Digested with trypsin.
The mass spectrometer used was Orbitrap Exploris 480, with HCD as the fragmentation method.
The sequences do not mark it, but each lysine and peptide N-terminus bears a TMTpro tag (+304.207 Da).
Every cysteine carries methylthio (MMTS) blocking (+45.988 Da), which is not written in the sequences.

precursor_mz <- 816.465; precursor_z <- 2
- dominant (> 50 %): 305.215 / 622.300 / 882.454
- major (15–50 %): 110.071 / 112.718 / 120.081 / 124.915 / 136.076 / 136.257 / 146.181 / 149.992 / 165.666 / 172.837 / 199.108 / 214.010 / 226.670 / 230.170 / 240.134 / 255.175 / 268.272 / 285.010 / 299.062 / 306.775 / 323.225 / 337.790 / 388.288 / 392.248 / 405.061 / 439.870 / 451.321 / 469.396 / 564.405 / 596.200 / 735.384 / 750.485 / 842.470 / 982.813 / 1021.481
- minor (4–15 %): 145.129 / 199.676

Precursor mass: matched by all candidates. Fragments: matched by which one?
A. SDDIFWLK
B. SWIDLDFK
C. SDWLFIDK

Answer A: SDDIFWLK.

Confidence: 0.99
Matched peaks:
120.081: immonium F
305.215: intact tag
392.248: b_1
451.321: y_1
564.405: y_2
622.300: b_3
735.384: b_4
750.485: y_3
882.454: b_5